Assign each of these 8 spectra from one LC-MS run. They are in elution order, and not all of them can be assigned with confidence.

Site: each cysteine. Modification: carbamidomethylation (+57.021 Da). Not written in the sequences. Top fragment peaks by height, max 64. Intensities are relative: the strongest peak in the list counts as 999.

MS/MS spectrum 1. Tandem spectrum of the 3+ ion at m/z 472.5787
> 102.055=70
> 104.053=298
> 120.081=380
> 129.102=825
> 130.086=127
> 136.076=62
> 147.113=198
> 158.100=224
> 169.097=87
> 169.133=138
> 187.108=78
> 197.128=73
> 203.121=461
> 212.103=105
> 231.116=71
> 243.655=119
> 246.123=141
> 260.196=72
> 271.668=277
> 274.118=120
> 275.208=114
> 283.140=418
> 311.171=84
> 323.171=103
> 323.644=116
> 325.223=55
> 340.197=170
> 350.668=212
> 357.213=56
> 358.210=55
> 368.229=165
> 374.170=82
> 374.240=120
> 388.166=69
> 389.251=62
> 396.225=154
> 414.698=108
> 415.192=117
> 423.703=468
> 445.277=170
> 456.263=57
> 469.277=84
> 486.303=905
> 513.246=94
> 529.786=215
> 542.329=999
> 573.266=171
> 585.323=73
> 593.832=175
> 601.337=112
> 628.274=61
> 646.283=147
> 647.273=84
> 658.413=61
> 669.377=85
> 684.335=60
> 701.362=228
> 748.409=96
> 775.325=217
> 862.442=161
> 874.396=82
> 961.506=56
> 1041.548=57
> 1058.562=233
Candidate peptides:
- QYKE(-18.01)DEVPANLK, 70%
- QYKED(-18.01)EVPANLK, 15%
- none of these, 15%
The peaks do not settle the modification site.
Fragment assignments (top candidate): 542.329 is y5; 129.102 is y1-18; 283.140 is internal PAN; 271.668 is y5^2+; 775.325 is b6; 147.113 is y1; 445.277 is y4; 396.225 is internal PANL; 646.283 is b5; 130.086 is y1-17; 274.118 is b2-18; 374.240 is y3; 323.644 is b5^2+; 513.246 is b4-18; 874.396 is b7; 260.196 is y2; 102.055 is imm(E); 388.166 is b6^2+; 136.076 is imm(Y); 628.274 is b5-18; 357.213 is y3-17

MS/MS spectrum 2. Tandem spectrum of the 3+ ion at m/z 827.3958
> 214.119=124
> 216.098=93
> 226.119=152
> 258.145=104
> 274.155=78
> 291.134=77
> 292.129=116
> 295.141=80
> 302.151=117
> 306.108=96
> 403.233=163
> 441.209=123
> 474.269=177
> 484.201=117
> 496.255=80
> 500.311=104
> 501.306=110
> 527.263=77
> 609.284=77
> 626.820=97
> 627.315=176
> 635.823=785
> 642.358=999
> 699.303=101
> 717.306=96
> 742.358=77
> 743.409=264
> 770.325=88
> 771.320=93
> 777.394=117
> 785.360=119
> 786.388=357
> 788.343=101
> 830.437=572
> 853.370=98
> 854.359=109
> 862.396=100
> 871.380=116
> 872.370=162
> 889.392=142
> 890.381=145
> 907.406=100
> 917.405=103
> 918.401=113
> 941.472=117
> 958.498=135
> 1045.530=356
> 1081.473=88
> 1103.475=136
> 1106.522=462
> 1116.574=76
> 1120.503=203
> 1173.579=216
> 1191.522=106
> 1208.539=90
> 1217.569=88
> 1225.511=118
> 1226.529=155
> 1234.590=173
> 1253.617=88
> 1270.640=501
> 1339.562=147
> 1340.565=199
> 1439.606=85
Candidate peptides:
- ESTTTNTATPGFPGASQSTPAAGAQK as its M+2 isotope, 90%
Intensity explained: 62%
Fragment assignments: 642.358 is y7; 635.823 is y14^2+; 830.437 is y9; 1270.640 is y14; 786.388 is y17^2+; 1045.530 is y11; 743.409 is y8; 1173.579 is y13; 474.269 is y5; 627.315 is y14-17^2+; 403.233 is y4; 226.119 is internal PGA; 890.381 is b9-17; 889.392 is b9-18; 958.498 is y10; 441.209 is internal PGASQ; 302.151 is internal PGF; 777.394 is y17-18^2+; 941.472 is y10-17; 1191.522 is b12-17; 258.145 is y2-17; 788.343 is b8-18; 907.406 is b9; 626.820 is y14-18^2+; 717.306 is b7-18; 216.098 is internal TN; 1208.539 is b12; 1253.617 is y14-17; 496.255 is internal PAAGAQ; 527.263 is internal PGFPGA; 1116.574 is y12

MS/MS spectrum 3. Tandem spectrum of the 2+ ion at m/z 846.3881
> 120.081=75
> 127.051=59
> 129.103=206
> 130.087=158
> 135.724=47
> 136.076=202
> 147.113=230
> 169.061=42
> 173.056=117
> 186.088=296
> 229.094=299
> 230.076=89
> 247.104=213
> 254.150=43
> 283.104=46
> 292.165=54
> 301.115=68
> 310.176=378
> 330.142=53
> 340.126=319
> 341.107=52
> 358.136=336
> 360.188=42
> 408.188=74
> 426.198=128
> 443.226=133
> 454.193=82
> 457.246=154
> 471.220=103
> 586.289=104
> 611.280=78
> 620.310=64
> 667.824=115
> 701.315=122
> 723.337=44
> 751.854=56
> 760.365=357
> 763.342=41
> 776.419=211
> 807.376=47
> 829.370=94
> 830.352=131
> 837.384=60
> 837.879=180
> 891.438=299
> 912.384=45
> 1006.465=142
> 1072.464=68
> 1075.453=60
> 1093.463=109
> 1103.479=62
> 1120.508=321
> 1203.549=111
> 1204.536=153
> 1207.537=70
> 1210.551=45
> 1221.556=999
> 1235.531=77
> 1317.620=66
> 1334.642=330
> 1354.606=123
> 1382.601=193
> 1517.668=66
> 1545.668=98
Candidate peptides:
- GDGQITNDDRYFYK, 99%
Intensity explained: 78%
Fragment assignments: 1221.556 is y9; 310.176 is y2; 760.365 is y12^2+; 358.136 is b4; 1334.642 is y10; 1120.508 is y8; 340.126 is b4-18; 891.438 is y6; 186.088 is internal GQ; 147.113 is y1; 129.103 is y1-18; 136.076 is imm(Y); 1382.601 is b12; 837.879 is parent-17^2+; 130.087 is y1-17; 457.246 is y3; 1204.536 is y9-17; 1006.465 is y7; 443.226 is a5; 1354.606 is a12; 173.056 is b2; 667.824 is y10^2+; 1203.549 is y9-18; 471.220 is b5; 1545.668 is b13; 230.076 is b3; 454.193 is b5-17; 611.280 is y9^2+; 1235.531 is b11; 120.081 is imm(F); 1207.537 is a11; 301.115 is internal DGQ; 1072.464 is b10; 1317.620 is y10-17; 1517.668 is a13; 620.310 is y4; 1103.479 is y8-17; 837.384 is parent-18^2+; 751.854 is y12-17^2+; 292.165 is y2-18; 330.142 is a4; 341.107 is b4-17; 723.337 is y11-17^2+

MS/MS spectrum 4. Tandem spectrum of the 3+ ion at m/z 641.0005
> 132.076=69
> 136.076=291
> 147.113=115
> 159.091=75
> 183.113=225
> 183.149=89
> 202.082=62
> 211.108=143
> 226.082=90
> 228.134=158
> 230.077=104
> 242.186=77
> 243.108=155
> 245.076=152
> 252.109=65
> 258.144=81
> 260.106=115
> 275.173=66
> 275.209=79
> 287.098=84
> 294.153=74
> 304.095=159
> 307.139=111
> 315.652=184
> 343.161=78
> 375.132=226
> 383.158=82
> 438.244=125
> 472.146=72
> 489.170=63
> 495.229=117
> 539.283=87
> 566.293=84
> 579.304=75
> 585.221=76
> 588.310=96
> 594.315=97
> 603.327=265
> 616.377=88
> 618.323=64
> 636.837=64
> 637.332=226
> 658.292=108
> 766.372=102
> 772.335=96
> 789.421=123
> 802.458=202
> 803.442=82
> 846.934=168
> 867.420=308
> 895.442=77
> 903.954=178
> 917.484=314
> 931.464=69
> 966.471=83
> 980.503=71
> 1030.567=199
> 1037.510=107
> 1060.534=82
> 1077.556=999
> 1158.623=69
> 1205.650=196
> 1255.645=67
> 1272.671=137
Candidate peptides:
- LNDGMAIKPITEAQYQK as its M+1 isotope, 99%
Intensity explained: 56%
Fragment assignments: 1077.556 is y9; 867.420 is y7; 136.076 is imm(Y); 603.327 is y10^2+; 375.132 is internal DGMA; 637.332 is y5; 1205.650 is y10; 903.954 is y16^2+; 846.934 is y15^2+; 304.095 is internal DGM; 228.134 is b2; 211.108 is b2-17; 789.421 is y14^2+; 147.113 is y1; 260.106 is internal GMA; 230.077 is internal ND; 766.372 is y6; 539.283 is y9^2+; 287.098 is internal NDG; 566.293 is y4; 383.158 is b4-17; 1060.534 is y9-17; 258.144 is y2-17; 343.161 is b3; 242.186 is internal IK; 895.442 is y16-17^2+; 980.503 is y8; 275.173 is y2; 202.082 is internal ND-28

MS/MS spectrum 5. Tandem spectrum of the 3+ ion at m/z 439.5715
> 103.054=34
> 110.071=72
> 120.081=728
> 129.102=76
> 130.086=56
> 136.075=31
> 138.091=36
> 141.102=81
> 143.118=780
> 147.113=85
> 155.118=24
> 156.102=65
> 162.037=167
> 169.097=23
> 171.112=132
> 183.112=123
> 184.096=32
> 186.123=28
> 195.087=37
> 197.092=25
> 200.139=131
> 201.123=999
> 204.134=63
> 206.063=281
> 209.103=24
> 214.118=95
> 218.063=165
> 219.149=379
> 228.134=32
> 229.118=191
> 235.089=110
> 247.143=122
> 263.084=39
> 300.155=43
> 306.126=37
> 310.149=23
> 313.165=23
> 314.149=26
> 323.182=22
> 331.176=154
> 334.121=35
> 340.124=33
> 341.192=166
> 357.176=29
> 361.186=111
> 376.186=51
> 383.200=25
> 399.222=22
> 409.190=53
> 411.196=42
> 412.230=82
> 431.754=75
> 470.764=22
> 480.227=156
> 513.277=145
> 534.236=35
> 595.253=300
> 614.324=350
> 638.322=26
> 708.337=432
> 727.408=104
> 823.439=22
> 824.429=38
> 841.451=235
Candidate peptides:
- DLFVNITTAHGK as its M+1 isotope, 99%
Intensity explained: 55%
Fragment assignments: 201.123 is a2; 120.081 is imm(F); 219.149 is internal FV-28; 614.324 is y6; 841.451 is y8; 229.118 is b2; 341.192 is y3; 513.277 is y5; 200.139 is internal NI-28; 247.143 is internal FV; 361.186 is internal FVN; 727.408 is y7; 214.118 is internal VN; 147.113 is y1; 412.230 is y4; 129.102 is y1-18; 110.071 is imm(H); 204.134 is y2; 130.086 is y1-17; 376.186 is b3; 411.196 is internal TTAH; 824.429 is y8-17; 195.087 is internal HG; 228.134 is internal NI; 186.123 is y2-18; 209.103 is internal AH; 310.149 is internal TAH; 823.439 is y8-18; 470.764 is y9^2+; 323.182 is y3-18

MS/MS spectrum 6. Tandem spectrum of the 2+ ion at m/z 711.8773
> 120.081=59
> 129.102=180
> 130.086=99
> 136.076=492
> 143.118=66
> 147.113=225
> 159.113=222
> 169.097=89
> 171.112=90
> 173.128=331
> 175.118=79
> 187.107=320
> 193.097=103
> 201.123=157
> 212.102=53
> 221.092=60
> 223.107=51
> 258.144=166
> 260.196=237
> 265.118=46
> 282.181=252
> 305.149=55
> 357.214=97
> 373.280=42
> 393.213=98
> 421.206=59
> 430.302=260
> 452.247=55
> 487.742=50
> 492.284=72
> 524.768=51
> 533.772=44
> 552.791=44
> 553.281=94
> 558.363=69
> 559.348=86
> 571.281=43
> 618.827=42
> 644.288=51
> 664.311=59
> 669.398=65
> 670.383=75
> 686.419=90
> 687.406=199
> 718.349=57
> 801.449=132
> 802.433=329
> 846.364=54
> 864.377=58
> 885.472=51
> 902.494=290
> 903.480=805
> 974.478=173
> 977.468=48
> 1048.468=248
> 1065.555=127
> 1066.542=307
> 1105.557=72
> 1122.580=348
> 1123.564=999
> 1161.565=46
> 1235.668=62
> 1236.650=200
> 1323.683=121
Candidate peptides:
- VSLGYTDQQ(+0.98)GILK, 65%
- VSLGYTDQ(+0.98)QGILK, 30%
The peaks do not settle the modification site.
Fragment assignments (top candidate): 1123.564 is y10; 903.480 is y8; 136.076 is imm(Y); 173.128 is internal SL-28; 802.433 is y7; 187.107 is b2; 1066.542 is y9; 430.302 is y4; 282.181 is b3-18; 260.196 is y2; 147.113 is y1; 159.113 is a2; 1236.650 is y11; 687.406 is y6; 129.102 is y1-18; 258.144 is internal SLG; 201.123 is internal SL; 1323.683 is y12; 193.097 is internal GY-28; 130.086 is y1-17; 357.214 is b4; 553.281 is y10-18^2+; 171.112 is internal LG; 169.097 is b2-18; 559.348 is y5; 670.383 is y6-17; 1105.557 is y10-18; 143.118 is internal LG-28; 221.092 is internal GY; 421.206 is internal SLGY; 718.349 is b7-18; 452.247 is y8^2+; 524.768 is y9-18^2+; 885.472 is y8-18; 265.118 is internal YT; 533.772 is y9^2+; 373.280 is y3; 618.827 is y11^2+

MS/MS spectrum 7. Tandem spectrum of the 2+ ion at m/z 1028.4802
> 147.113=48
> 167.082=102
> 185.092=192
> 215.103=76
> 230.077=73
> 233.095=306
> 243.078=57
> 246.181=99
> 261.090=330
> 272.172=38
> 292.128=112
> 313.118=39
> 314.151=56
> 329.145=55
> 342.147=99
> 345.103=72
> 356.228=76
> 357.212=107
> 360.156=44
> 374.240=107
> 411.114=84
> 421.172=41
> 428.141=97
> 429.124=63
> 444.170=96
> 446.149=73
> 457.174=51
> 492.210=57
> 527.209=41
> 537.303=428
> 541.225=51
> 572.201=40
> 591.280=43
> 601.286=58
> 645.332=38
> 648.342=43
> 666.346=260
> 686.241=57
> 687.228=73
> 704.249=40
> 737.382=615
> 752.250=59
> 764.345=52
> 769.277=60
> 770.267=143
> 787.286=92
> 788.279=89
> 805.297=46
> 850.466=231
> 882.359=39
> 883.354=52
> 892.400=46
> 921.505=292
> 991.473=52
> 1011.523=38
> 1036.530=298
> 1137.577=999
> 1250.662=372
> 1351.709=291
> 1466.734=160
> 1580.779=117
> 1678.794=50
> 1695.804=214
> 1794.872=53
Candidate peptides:
- EMVDNDTITDAIAEYQVK as its M+1 isotope, 99%
Intensity explained: 81%
Fragment assignments: 1137.577 is y10; 737.382 is y6; 537.303 is y4; 1250.662 is y11; 261.090 is b2; 233.095 is a2; 1036.530 is y9; 921.505 is y8; 1351.709 is y12; 666.346 is y5; 850.466 is y7; 1695.804 is y15; 1466.734 is y13; 1580.779 is y14; 292.128 is internal YQ; 357.212 is y3-17; 374.240 is y3; 246.181 is y2; 342.147 is b3-18; 444.170 is internal VDND; 787.286 is b7-18; 788.279 is b7-17; 356.228 is y3-18; 215.103 is internal VD; 446.149 is internal DNDT; 230.077 is internal DN; 687.228 is b6-17; 345.103 is internal DND; 686.241 is b6-18; 492.210 is internal AEYQ; 243.078 is b2-18; 329.145 is internal VDN; 1794.872 is y16; 457.174 is b4-18; 147.113 is y1; 805.297 is b7; 360.156 is b3; 421.172 is internal EYQ; 704.249 is b6; 572.201 is b5-17

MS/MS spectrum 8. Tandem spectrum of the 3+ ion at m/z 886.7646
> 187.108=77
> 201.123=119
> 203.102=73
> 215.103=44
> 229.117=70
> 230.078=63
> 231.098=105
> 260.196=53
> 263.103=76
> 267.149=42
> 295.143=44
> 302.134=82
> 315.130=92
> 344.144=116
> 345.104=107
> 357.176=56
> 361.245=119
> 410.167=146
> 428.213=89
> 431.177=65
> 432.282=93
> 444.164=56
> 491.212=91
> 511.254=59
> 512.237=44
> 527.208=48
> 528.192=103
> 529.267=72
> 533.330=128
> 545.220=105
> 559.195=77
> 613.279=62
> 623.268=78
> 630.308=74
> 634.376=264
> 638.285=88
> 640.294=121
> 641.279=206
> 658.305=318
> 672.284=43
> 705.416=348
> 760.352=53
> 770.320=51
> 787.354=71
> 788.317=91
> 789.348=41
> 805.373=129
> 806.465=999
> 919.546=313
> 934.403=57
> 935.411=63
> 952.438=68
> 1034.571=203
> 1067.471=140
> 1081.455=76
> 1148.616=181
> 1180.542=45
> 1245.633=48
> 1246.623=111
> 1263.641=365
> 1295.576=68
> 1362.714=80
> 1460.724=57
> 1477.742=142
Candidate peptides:
- TEAENIFFDIDVDNDITATTATLK as its M+1 isotope, 99%
Intensity explained: 85%
Fragment assignments: 806.465 is y8; 1263.641 is y12; 705.416 is y7; 658.305 is b6; 919.546 is y9; 634.376 is y6; 641.279 is b6-17; 1034.571 is y10; 1148.616 is y11; 1477.742 is y14; 1067.471 is b9; 805.373 is b7; 533.330 is y5; 640.294 is b6-18; 361.245 is y3; 201.123 is internal DI-28; 344.144 is internal DID; 1246.623 is y12-17; 345.104 is internal DND; 231.098 is b2; 545.220 is b5; 528.192 is b5-17; 432.282 is y4; 315.130 is internal AEN; 491.212 is internal FDID; 428.213 is internal AENI; 302.134 is b3; 1362.714 is y13; 187.108 is internal DV-28; 263.103 is internal FD; 630.308 is a6; 203.102 is a2; 229.117 is internal DI; 1295.576 is b11; 952.438 is b8; 431.177 is b4; 230.078 is internal DN; 935.411 is b8-17; 1460.724 is y14-17; 357.176 is internal ENI; 260.196 is y2; 527.208 is b5-18; 1245.633 is y12-18; 1180.542 is b10; 295.143 is internal FF; 215.103 is internal DV; 267.149 is internal FF-28

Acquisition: Biological source: Segatella baroniae B14. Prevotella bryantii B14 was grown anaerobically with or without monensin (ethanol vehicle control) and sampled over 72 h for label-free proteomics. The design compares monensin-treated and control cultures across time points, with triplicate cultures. Digestion: trypsin. Acquired on Q Exactive HF with HCD.